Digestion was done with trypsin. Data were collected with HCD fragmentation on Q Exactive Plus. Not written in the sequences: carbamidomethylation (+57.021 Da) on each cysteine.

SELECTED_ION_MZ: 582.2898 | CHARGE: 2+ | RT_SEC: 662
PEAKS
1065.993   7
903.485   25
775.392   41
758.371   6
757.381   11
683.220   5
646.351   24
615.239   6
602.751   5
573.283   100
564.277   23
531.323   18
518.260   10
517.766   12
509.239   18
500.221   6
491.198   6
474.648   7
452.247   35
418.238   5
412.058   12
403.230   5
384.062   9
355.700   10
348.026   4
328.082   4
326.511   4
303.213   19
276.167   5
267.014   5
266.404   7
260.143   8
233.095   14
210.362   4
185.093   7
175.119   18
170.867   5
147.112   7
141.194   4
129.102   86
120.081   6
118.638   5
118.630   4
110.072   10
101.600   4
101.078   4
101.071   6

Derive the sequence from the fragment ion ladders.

The precursor at m/z 582.2898 with charge 2+ has a neutral mass of 1162.565 Da.

For the y series, read from the C-terminus and start from water plus a proton (19.018):
y1 147.112: +128.094 = K
y2 303.213: +156.101 = R
y3 418.238: +115.025 = D
y4 531.323: +113.085 = L/I
y5 646.351: +115.028 = D
y6 775.392: +129.041 = E
y7 903.485: +128.093 = K
Last y ion to MH+: 260.09 = a gap (could be E + M, in either order)

Sequence with mass gaps: <260.09>KEDLDRK. L is written for L/I.

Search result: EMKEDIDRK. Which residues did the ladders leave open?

Gap 260.09 -> EM (260.083)
Peptide mass: 1162.565 Da (calculated).

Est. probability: 99%
Matched peaks:
y1 +K 147.112
y2 +R 303.213
y3 +D 418.238
y4 +I 531.323
y5 +D 646.351
y6 +E 775.392
y7 +K 903.485
y7^2+ 452.247
y8^2+ +M 517.766
b8^2+ 509.239
y1-H2O 129.102
y6-H2O 757.381
y6-NH3 758.371
b5-H2O 615.239
a2 233.095
p-H2O^2+ 573.283
MK internal 260.143